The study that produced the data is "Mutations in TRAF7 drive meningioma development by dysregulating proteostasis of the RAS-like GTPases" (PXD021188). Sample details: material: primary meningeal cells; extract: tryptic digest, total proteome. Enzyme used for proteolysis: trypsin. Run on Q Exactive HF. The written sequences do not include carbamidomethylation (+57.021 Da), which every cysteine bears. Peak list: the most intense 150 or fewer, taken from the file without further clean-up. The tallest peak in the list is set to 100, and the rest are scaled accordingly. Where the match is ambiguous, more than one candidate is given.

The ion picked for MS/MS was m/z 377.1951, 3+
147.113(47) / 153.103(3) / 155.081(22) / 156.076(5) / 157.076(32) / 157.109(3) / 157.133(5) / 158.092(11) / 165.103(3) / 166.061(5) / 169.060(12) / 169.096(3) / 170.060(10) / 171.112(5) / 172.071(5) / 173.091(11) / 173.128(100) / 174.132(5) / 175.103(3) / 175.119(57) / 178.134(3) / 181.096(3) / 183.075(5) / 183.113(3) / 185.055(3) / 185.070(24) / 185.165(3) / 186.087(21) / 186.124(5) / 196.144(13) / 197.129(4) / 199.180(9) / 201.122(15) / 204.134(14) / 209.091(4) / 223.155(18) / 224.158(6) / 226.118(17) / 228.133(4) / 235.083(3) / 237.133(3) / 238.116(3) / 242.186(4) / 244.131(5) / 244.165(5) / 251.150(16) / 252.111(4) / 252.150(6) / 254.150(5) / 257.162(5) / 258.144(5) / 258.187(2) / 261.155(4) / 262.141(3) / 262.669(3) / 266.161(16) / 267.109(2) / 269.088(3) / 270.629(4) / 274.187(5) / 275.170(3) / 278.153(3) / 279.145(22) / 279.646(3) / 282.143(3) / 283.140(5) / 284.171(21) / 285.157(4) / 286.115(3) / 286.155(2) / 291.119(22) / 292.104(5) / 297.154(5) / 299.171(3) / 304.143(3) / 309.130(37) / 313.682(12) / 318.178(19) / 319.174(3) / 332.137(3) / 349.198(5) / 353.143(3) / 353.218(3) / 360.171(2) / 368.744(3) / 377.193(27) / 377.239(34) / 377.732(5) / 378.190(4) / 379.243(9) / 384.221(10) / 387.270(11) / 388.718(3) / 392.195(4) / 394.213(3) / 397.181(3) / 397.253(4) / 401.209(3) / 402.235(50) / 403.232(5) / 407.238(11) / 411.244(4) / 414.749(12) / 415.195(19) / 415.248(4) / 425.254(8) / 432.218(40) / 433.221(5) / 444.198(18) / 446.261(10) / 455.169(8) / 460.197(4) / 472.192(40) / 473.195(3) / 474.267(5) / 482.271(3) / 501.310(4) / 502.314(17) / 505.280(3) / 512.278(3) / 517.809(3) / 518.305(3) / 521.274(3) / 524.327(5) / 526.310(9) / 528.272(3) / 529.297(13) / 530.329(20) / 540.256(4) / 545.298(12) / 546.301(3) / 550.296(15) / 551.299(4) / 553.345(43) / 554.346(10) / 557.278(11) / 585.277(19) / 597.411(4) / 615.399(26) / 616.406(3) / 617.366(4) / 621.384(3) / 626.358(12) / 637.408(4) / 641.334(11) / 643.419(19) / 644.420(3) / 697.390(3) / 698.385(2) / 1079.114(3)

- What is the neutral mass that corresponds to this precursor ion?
  1128.563 Da [(m/z − 1.00728) × 3].

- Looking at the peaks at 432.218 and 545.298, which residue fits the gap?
  Gap: 113.080 | Match: leucine or isoleucine (L/I) | Residue mass: 113.084

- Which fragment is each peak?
  * 147.113 = y1
* 261.155 = y2
* 318.178 = y3
* 432.218 = y4
* 545.298 = y5
* 172.071 = b2
* 309.130 = b3
* 472.192 = b4
* 585.277 = b5
* 244.131 = y2-NH3
* 415.195 = y4-NH3
* 528.272 = y5-NH3
* 291.119 = b3-H2O
* 292.104 = b3-NH3
* 455.169 = b4-NH3
* 444.198 = a4
* 557.278 = a5
* 377.193 = p^3
* 285.157 = internal LNG
* 286.115 = internal NGN
* 433.221 = y4 isotope
* 473.195 = b4 isotope
* 546.301 = y5 isotope

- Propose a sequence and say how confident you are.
  GNHYILNGNK
P(correct): 0.99

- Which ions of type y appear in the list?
  y1, y2, y3, y4 and y5.

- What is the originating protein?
  Isovaleryl-CoA dehydrogenase, mitochondrial (IVD, P26440), residues 187 to 196.

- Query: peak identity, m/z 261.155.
  The signal at m/z 261.155 corresponds to y2, namely the last 2 residues (NK), charge 1+.

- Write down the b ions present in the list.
  b2, b3, b4 and b5.